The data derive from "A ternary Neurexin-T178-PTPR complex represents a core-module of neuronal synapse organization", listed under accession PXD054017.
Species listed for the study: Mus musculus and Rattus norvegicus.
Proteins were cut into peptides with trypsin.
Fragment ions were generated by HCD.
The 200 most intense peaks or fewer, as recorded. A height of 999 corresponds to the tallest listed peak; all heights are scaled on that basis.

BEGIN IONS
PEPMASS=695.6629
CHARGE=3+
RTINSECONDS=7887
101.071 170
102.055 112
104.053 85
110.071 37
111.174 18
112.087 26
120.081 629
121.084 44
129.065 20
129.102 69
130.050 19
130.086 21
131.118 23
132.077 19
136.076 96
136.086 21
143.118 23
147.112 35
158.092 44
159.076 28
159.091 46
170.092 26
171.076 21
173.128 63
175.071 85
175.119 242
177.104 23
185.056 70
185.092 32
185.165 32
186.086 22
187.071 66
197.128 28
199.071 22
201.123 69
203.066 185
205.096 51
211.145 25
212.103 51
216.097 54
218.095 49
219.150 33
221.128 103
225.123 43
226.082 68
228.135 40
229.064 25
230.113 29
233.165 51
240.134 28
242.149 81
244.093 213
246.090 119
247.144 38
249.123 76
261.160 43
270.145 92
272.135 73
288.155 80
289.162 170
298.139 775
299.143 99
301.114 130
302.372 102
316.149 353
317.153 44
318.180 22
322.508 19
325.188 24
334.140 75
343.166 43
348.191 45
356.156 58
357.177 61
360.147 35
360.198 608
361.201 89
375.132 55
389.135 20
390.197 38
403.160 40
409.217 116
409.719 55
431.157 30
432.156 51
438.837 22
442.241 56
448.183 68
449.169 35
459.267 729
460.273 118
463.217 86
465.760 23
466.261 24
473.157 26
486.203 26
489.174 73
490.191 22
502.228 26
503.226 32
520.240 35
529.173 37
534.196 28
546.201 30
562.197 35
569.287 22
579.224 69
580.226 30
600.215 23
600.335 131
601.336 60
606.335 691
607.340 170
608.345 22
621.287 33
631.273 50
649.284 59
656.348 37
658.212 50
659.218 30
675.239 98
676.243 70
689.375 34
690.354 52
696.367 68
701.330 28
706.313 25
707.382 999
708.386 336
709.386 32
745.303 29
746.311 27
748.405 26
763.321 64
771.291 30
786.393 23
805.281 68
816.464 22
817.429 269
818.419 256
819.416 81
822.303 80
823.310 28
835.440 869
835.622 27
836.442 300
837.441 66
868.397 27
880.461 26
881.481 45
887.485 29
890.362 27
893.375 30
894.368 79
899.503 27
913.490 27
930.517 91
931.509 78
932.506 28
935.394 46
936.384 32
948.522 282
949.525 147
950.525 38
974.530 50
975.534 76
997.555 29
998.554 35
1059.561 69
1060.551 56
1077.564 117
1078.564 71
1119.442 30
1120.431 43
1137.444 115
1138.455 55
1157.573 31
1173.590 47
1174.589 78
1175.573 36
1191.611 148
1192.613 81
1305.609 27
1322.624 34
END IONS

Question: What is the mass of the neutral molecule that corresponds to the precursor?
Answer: Applying (m/z − 1.00728) × 3 yields 2083.967 Da.

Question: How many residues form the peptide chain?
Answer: It contains 18 residues.

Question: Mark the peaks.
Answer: 101.071 imm(Q), 102.055 imm(E), 104.053 imm(M), 112.087 imm(R-NH3), 120.081 imm(F), 121.084 imm(F) 13C, 158.092 y1-NH3, 159.076 GE-CO internal, 173.128 SI-CO internal, 175.071 a2, 175.119 y1, 177.104 FG-CO internal, 185.056 b2-H2O, 186.086 AN internal, 187.071 GE internal, 201.123 SI internal, 203.066 b2, 205.096 FG internal, 212.103 QT-H2O internal, 216.097 EN-CO internal, 218.095 NM-CO internal, 219.150 FV-CO internal, 221.128 TF-CO internal, 226.082 EN-H2O internal, 230.113 QT internal, 233.165 IF-CO internal, 242.149 LQ internal, 244.093 EN internal, 246.090 NM internal, 247.144 FV internal, 249.123 TF internal, 261.160 IF internal, 272.135 y2-NH3, 288.155 a3, 289.162 y2, 298.139 b3-H2O, 299.143 b3-H2O 13C, 301.114 GEN internal, 316.149 b3, 317.153 b3 13C, 318.180 IFG internal, 334.140 FGE internal, 348.191 SIF internal, 357.177 NEL internal, 360.198 y3, 361.201 y3 13C, 375.132 ENM internal, 409.217 y7-H2O++, 409.719 y7-H2O++ 13C, 432.156 GENM internal, 442.241 y4-NH3, 448.183 FGEN internal, 459.267 y4, 460.273 y4 13C, 463.217 b4, 465.760 y8-H2O++, 466.261 y8-H2O++ 13C, 489.174 ENMN internal, 502.228 b5-H2O, 520.240 b5, 606.335 y5, 607.340 y5 13C, 608.345 y5 13C2, 621.287 a6, 631.273 b6-H2O, 649.284 b6, 689.375 y6-H2O, 690.354 y6-NH3, 707.382 y6, 708.386 y6 13C, 709.386 y6 13C2, 763.321 b7, 817.429 y7-H2O, 818.419 y7-NH3, 819.416 y7-NH3 13C, 835.440 y7, 836.442 y7 13C, 837.441 y7 13C2, 894.368 b8, 930.517 y8-H2O, 931.509 y8-NH3, 932.506 y8-NH3 13C, 948.522 y8, 949.525 y8 13C, 950.525 y8 13C2, 1059.561 y9-H2O, 1060.551 y9-NH3, 1077.564 y9, 1078.564 y9 13C, 1119.442 b10-H2O, 1120.431 b10-NH3, 1137.444 b10, 1138.455 b10 13C, 1173.590 y10-H2O, 1174.589 y10-NH3, 1175.573 y10-NH3 13C, 1191.611 y10, 1192.613 y10 13C, 1305.609 y11-NH3

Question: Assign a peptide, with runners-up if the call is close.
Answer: DSIFGENMNELQTFVANR
Confidence: confident, 99%
Other candidates: none

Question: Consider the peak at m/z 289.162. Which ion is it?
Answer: The ion y2 gives the peak at m/z 289.162; it corresponds to the last 2 residues (NR), charge 1+.

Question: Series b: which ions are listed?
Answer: b2, b3, b4, b5, b6, b7, b8 and b10.

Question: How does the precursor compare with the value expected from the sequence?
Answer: With a calculated m/z of 695.6617, the error comes to +1.7 ppm.